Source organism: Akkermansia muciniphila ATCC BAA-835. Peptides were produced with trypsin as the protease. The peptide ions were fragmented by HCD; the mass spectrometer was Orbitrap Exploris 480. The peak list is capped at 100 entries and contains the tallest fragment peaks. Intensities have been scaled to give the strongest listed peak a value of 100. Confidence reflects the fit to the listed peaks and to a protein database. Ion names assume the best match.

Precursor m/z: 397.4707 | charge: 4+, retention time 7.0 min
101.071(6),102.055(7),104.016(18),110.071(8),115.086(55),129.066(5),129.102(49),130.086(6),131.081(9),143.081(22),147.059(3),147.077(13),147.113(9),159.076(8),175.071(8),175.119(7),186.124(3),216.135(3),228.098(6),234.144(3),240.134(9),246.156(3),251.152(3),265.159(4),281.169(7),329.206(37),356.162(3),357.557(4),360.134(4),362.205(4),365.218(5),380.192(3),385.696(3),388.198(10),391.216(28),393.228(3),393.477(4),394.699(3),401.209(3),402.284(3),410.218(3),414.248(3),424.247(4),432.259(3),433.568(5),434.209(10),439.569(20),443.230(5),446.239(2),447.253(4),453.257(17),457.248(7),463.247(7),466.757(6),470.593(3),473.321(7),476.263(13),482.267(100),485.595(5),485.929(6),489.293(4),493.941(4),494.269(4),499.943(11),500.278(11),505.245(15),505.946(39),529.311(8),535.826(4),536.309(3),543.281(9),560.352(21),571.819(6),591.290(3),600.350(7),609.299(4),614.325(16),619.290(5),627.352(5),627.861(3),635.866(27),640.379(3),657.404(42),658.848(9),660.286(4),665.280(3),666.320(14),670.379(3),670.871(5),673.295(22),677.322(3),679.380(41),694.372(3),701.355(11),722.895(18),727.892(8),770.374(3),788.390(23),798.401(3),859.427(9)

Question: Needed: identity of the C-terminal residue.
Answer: That is lysine (K).

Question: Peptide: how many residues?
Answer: Residue count: 15.

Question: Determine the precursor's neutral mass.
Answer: The calculation (m/z − 1.00728) × 4 returns 1585.854 Da.

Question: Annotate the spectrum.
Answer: 147.113 y1 +K, 402.284 y3 +VR, 473.321 y4 +A, 560.352 y5 +S, 657.404 y6 +P, 329.206 y6^2, 535.826 y9^2 +REK, 357.557 y9^3, 600.350 y10^2 +E, 635.866 y11^2 +A, 424.247 y11^3, 679.380 y12^2 +S, 453.257 y12^3, 722.895 y13^2 +S, 482.267 y13^3, 505.946 y14^3 +A, 143.081 b2 +AA, 129.102 y1-H2O, 130.086 y1-NH3, 640.379 y6-NH3, 627.352 y11-NH3^2, 670.379 y12-H2O^2, 670.871 y12-NH3^2, 115.086 a2, 131.081 int. AS-CO, 147.077 int. SS-CO, 159.076 int. AS, 175.071 int. SS, 414.248 int. REK, 102.055 imm E

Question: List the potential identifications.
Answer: {"AASSAEREKPSAVRK": "almost certain, 99%"}

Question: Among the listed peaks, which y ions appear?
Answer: y1, y3, y4, y5, y6, y9, y10, y11, y12, y13 and y14.

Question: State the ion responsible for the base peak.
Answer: At m/z 482.267: y13^3, corresponding to the last 13 residues (SSAEREKPSAVRK), charge 3+.